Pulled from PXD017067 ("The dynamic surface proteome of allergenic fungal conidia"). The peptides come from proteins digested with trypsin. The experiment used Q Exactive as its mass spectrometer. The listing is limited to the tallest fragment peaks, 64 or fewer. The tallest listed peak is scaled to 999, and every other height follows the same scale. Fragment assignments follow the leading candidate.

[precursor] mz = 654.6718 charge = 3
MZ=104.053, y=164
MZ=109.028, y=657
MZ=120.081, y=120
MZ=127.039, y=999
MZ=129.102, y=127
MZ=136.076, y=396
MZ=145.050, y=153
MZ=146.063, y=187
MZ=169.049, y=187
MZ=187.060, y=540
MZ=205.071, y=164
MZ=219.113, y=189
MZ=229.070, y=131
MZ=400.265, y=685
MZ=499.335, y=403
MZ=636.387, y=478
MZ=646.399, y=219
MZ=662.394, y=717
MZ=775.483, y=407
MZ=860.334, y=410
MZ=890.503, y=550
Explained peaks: {"400.265": "y3 +PRK", "499.335": "y4 +V", "662.394": "y5 +Y", "775.483": "y6 +L", "890.503": "y7 +D", "860.334": "b7", "129.102": "y1-H2O", "146.063": "a1", "104.053": "imm(M)", "136.076": "imm(Y)"}
Suggested sequence: [+42.0106]-MENEKGEIVDLYVPRK
Posterior probability: 0.90
Mods: acetylation on the N-terminus; Monoisotopic mass: 1960.9928 Da; Share of listed intensity explained: 51%; Backbone bonds with an ion: 6 of 15; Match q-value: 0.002; Residues whose order the peaks leave open: M1-E7, I8-V9, P14-K16